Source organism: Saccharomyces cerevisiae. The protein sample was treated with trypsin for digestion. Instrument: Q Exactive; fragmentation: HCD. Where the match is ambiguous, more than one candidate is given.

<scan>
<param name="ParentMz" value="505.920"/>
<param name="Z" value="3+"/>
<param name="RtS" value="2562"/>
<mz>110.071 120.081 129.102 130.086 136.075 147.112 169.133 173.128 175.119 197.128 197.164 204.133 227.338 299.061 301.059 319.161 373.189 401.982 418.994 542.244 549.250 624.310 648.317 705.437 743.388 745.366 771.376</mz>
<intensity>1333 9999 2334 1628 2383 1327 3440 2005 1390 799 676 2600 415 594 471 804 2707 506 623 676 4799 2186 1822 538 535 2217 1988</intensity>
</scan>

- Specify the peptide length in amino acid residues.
  Number of residues: 14.

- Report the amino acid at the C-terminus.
  K (lysine).

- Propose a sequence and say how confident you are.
  KFGFSGFPVTEDGK
Match confidence: almost certain

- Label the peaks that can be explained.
  imm(F) = 120.08 | y1-H2O = 129.10 | y1-NH3 = 130.09 | y1 = 147.11 | PV-CO internal = 169.13 | PV internal = 197.13 | y2 = 204.13 | y3 = 319.16 | y7²⁺ = 373.19 | PVTED internal = 542.24 | y5 = 549.25 | b6 = 624.31 | y6 = 648.32 | a7 = 743.39 | y7 = 745.37 | b7 = 771.38

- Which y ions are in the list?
  y1, y2, y3, y5, y6 and y7.

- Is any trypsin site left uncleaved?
  1 left uncut: after K1.